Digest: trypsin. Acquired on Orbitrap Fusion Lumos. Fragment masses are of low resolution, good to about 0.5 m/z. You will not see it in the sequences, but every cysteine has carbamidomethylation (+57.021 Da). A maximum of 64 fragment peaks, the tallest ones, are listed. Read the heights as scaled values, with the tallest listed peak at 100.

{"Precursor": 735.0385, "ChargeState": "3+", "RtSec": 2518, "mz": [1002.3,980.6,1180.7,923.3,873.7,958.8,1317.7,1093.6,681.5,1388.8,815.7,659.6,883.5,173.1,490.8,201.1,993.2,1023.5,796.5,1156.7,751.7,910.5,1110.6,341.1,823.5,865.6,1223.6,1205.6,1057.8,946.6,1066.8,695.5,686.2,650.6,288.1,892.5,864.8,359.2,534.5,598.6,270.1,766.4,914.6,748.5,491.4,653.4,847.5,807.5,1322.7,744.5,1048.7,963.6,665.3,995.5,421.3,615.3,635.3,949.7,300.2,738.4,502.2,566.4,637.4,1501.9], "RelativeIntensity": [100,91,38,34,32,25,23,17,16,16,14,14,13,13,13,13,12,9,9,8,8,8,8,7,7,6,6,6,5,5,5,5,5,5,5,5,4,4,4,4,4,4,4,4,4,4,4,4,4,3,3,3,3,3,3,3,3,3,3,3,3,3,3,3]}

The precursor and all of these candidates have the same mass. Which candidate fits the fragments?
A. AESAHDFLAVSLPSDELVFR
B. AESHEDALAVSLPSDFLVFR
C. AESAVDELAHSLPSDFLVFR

Result: C, AESAVDELAHSLPSDFLVFR.

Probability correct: 0.99
Assignments: [(1002.3, "y18(2+)"), (980.6, "y8"), (1180.7, "y10"), (923.3, "y16(2+)"), (873.7, "y15(2+)"), (958.8, "y17(2+)"), (1317.7, "y11"), (1093.6, "y9"), (681.5, "y5"), (1388.8, "y12"), (815.7, "y14(2+)"), (659.6, "y11(2+)"), (883.5, "y7"), (173.1, "a2"), (490.8, "y8(2+)"), (201.1, "b2"), (993.2, "y18-H2O(2+)"), (1023.5, "b10"), (796.5, "y6"), (751.7, "y13(2+)"), (1110.6, "b11"), (341.1, "b4-H2O"), (865.6, "y7-H2O"), (1223.6, "b12"), (1205.6, "b12-H2O"), (1066.8, "y19(2+)"), (288.1, "b3"), (359.2, "b4"), (534.5, "y4"), (270.1, "b3-H2O"), (963.6, "y8-NH3"), (421.3, "y3"), (1501.9, "y13")]